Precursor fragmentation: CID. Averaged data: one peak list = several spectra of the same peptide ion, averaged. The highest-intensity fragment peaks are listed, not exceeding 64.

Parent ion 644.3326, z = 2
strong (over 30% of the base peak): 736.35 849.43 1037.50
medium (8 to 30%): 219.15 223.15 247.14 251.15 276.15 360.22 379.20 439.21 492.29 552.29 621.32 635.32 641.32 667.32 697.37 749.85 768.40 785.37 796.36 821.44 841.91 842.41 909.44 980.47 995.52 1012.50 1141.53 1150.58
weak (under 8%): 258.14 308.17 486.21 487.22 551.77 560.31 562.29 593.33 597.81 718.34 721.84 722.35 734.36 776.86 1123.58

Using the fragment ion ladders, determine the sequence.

The precursor's neutral mass is 1286.651 Da, given m/z 644.3326 and charge 2+.

y-ion ladder, read starting at the C-terminus, from H2O plus a proton (19.018):
y2 276.15: +257.13 = a gap that could be A + W, or E + K, or R + T
y3 439.21: +163.06 = Y
y4 552.29: +113.08 = L/I
y5 667.32: +115.03 = D
y6 796.36: +129.04 = E
y7 909.44: +113.08 = L/I
y8 980.47: +71.03 = A
y9 1037.50: +57.03 = G
y10 1150.58: +113.08 = L/I
Difference between MH+ and the last y ion: 137.08 = H

b series, read from the N-terminus, beginning at a proton (1.007):
b2 251.15: +250.14 = a gap that could be H + L/I
b3 308.17: +57.02 = G
b4 379.20: +71.03 = A
b5 492.29: +113.09 = L/I
b6 621.32: +129.03 = E
b7 736.35: +115.03 = D
b8 849.43: +113.08 = L/I
b9 1012.50: +163.07 = Y
b10 1141.53: +129.03 = E
From the final b ion to the full peptide (MH+, water subtracted): 128.12 = K

The peptide comes out as HLGALEDIYEK, calculated mass 1286.651 Da. Telling L from I takes more than these masses.

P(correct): 0.99
What each peak is: 223.15 [a2] | 251.15 [b2] | 258.14 [y2-H2O] | 276.15 [y2] | 308.17 [b3] | 379.20 [b4] | 439.21 [y3] | 492.29 [b5] | 552.29 [y4] | 593.33 [a6] | 621.32 [b6] | 635.32 [precursor-H2O^2+] | 667.32 [y5] | 718.34 [b7-H2O] | 736.35 [b7] | 796.36 [y6] | 821.44 [a8] | 849.43 [b8] | 909.44 [y7] | 980.47 [y8] | 1012.50 [b9] | 1037.50 [y9] | 1141.53 [b10] | 1150.58 [y10]